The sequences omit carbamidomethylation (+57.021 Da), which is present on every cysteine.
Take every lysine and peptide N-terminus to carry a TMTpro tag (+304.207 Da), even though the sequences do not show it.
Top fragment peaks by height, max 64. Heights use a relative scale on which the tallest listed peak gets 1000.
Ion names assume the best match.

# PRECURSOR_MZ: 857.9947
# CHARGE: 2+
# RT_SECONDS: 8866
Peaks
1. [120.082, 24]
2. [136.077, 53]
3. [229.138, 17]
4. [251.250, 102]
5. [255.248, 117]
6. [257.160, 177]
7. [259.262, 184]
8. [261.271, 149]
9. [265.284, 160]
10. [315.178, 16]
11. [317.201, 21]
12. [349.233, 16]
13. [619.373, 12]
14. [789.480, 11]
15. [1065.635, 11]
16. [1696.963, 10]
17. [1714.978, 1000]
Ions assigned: 1714.978: p, 136.077: Imm-Y, 120.082: Imm-F, 619.373: b4, 789.480: b6, 1065.635: b8
Best candidate: AVGSVAYLLFTNR, probability 90%
Molecular formula: C73[13C]7H128N18[15N]2O21 | Calculated monoisotopic mass: 1713.9738 Da | Backbone bonds with an ion: 3 of 12 | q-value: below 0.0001 | Precursor neutral mass: 1713.975 Da

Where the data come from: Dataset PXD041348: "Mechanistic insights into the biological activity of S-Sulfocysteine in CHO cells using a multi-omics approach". The sample originates from Cricetulus griseus. Experimental condition: run type: fraction series; strain: CHO-K1 GS; material: cells; extract: tryptic peptides, high pH reversed-phase fraction; fraction: fraction 4. The peptides come from proteins digested with trypsin. Mass spectrometer used: timsTOF Pro.